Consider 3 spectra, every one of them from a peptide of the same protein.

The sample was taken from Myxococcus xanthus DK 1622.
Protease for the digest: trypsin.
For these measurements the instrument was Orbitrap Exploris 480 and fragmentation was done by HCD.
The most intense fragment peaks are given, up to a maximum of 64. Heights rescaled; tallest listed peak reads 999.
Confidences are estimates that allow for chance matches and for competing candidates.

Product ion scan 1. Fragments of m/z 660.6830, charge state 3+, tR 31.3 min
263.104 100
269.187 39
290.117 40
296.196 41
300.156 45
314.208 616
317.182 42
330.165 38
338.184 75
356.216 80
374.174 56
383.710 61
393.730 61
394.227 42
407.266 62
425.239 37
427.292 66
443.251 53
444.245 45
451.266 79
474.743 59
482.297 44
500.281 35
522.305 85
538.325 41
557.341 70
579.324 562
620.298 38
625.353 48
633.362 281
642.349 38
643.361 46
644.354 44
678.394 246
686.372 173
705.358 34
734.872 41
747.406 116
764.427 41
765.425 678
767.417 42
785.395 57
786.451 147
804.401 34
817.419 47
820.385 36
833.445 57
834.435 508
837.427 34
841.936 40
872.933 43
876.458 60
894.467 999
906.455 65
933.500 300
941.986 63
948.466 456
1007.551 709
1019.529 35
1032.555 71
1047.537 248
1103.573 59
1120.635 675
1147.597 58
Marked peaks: 317.182 y5^2, 330.165 internal-TDI, 374.174 internal-PEF, 407.266 y3, 444.245 b4, 474.743 b8^2, 633.362 y5, 686.372 b6, 747.406 y6, 817.419 y7-17, 833.445 b7, 834.435 y7, 933.500 y8, 948.466 b8, 1047.537 b9, 1147.597 y10
What it could be:
  KVTDIEFDVVSNPEFLK: 0.99
Likely co-fragmented peptide: TVLLESVGALYR [z=2] - 314.208 b3, 338.184 y2, 427.292 b4, 451.266 y3, 522.305 y4, 579.324 y5, 678.394 y6, 765.425 y7, 894.467 y8, 1007.551 y9, 1120.635 y10

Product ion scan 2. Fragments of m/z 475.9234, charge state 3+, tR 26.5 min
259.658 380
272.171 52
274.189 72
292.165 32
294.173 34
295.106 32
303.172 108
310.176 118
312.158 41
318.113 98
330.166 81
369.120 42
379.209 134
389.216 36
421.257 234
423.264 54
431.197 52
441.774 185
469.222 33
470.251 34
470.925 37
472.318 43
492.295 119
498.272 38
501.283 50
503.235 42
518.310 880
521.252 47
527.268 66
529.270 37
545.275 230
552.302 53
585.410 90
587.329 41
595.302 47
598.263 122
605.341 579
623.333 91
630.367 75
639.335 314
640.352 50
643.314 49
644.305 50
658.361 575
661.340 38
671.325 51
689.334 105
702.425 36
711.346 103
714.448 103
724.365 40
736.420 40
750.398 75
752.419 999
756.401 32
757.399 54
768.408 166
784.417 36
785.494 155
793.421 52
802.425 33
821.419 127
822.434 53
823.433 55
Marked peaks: 259.658 y4^2, 274.189 y2, 294.173 y5-18^2, 303.172 y5^2, 318.113 internal-MAD, 421.257 y3, 431.197 internal-MADL, 470.251 prec-17^3, 501.283 y4-17, 518.310 y4, 527.268 b5-18, 545.275 b5, 587.329 y5-18, 605.341 y5, 630.367 a6, 640.352 b6-18, 658.361 b6, 750.398 y6-18, 768.408 y6, 821.419 b7
What it could be:
  KVMADLYSPFVR: 0.99

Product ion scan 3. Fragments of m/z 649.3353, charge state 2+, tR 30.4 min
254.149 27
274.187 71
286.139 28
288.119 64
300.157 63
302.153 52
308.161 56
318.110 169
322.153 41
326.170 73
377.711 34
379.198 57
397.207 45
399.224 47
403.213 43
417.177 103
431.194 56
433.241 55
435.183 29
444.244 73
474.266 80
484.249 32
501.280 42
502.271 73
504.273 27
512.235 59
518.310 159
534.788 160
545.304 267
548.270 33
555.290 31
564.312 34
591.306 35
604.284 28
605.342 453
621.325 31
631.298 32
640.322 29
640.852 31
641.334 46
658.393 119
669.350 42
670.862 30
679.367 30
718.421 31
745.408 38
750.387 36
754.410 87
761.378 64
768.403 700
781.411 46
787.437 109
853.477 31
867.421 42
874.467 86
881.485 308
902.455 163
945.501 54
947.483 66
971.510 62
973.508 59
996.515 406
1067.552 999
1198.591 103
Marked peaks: 274.187 y2, 300.157 internal-ADL, 302.153 b3, 318.110 internal-MAD, 417.177 b4, 431.194 internal-MADL, 501.280 y4-17, 518.310 y4, 605.342 y5, 640.322 prec-18^2, 750.387 y6-18, 768.403 y6, 881.485 y7, 996.515 y8, 1067.552 y9, 1198.591 y10
What it could be:
  VMADLYSPFVR: 0.99

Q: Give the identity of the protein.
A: UDP-glucose 6-dehydrogenase (MXAN_1048, Q1DDG4).

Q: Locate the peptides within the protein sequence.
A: KVTDIEFDVVSNPEFLK (136-152), KVMADLYSPFVR (177-188), VMADLYSPFVR (178-188).

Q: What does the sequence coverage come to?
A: They cover 29 of 432 residues (7%).